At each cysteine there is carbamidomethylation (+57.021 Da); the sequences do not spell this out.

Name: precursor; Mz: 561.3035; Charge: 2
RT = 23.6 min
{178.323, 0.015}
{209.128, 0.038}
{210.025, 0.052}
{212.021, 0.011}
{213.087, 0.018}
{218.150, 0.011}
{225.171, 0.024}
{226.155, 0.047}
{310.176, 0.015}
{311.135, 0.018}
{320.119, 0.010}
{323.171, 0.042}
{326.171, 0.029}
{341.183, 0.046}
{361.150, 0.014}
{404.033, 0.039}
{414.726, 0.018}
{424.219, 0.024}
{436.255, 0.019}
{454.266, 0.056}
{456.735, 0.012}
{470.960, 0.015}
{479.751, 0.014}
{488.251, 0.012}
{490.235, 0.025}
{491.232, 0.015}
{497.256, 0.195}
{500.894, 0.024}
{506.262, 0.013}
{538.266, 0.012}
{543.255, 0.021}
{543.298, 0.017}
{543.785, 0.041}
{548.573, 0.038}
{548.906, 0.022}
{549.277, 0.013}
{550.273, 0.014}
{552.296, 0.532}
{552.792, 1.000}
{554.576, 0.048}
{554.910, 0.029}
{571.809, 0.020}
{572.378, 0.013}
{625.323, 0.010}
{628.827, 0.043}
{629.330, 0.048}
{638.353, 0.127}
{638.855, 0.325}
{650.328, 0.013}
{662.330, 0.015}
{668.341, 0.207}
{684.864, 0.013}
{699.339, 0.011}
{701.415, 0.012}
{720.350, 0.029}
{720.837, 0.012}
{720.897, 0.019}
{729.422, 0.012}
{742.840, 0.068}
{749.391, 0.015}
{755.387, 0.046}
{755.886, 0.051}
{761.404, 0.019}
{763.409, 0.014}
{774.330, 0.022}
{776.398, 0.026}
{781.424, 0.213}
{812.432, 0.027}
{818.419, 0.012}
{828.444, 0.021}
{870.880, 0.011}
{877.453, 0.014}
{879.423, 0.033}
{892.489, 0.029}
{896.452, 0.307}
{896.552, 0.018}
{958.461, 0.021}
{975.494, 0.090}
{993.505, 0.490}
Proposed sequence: KPDLPFGGYK
Assignment confidence: 99%
Other candidates: none found
Modifications: none
Molecular formula: C54H80N12O14
Bond coverage: 7 of 9
Protein match: Putative aldehyde dehydrogenase (SAV2122, Q99SD6)
Taxon: Staphylococcus aureus
Neutral mass: 1120.592 Da
Residues the ladder does not order: P5-F6
Fragment assignments:
precursor-NH3^2: 552.792
precursor-H2O^2: 552.296
y9: 993.505
y8: 896.452
y7: 781.424
y6: 668.341
y9^2: 497.256
b9: 975.494
b4: 454.266
b2: 226.155
b3: 341.183
b3-H2O: 323.171
b2-NH3: 209.128
y8-NH3: 879.423
int(PDL): 326.171
b8: 812.432
y4: 424.219
b9-NH3: 958.461
b4-H2O: 436.255
int(PD): 213.087
y2: 310.176
b9^2: 488.251

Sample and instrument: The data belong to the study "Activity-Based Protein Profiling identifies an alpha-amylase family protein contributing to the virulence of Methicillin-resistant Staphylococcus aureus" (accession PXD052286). Species of origin: Staphylococcus aureus. The peptides result from digestion with trypsin. Mass spectrometer LTQ Orbitrap, fragmentation CID.